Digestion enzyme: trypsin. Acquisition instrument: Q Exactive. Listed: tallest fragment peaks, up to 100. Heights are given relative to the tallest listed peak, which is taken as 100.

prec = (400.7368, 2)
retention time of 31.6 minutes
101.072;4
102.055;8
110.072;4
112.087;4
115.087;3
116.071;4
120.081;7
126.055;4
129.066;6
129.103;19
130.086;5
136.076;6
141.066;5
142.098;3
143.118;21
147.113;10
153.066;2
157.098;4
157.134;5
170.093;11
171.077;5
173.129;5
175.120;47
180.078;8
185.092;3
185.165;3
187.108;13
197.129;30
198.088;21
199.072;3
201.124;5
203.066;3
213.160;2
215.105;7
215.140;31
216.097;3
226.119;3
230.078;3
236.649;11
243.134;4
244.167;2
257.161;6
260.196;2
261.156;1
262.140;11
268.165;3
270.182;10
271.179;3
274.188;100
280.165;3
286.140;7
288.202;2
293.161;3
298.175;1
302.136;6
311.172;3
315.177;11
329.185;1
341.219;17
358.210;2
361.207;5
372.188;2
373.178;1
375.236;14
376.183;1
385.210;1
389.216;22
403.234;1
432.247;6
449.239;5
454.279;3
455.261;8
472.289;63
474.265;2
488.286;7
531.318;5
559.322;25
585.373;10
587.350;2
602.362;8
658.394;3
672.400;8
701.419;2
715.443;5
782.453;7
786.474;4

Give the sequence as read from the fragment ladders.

The precursor has m/z 400.7368 and charge 2+, which gives a neutral mass of 799.459 Da.

y series, C-terminal residue first, counted from water plus a proton (19.018):
y1 175.120: +156.102 = R
y2 288.202: +113.082 = L/I
y3 375.236: +87.034 = S
y4 472.289: +97.053 = P
y5 585.373: +113.084 = L/I
y6 672.400: +87.027 = S
Going from the last y ion to the whole peptide (MH+): 128.07 = Q

The b-ion series, read from the N-terminus, with a start of 1.007 (one proton):
b2 216.097: +215.090 = a gap that could be N + T, or Q + S
b3 329.185: +113.088 = L/I

Matched to QSIPSLR, 799.455 Da calc. The mass differences alone cannot distinguish L from I.

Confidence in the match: highly likely
What each peak is:
a1: 101.072
imm(R-NH3): 112.087
y1: 175.120
b2-H2O: 198.088
b2-NH3: 199.072
b2: 216.097
y4++: 236.649
y2-NH3: 271.179
int(SIP-H2O): 280.165
y2: 288.202
int(SIP): 298.175
b3-H2O: 311.172
b3: 329.185
y3-NH3: 358.210
y3: 375.236
int(SIPS): 385.210
y4-H2O: 454.279
y4-NH3: 455.261
y4: 472.289
y5: 585.373
y6: 672.400
Likely co-fragmented peptide: VGLVAVDK [z=2] - y1 147.113, b2 157.098, y2 262.140, b3 270.182, y3 361.207, y4 432.247, y5 531.318, y7 701.419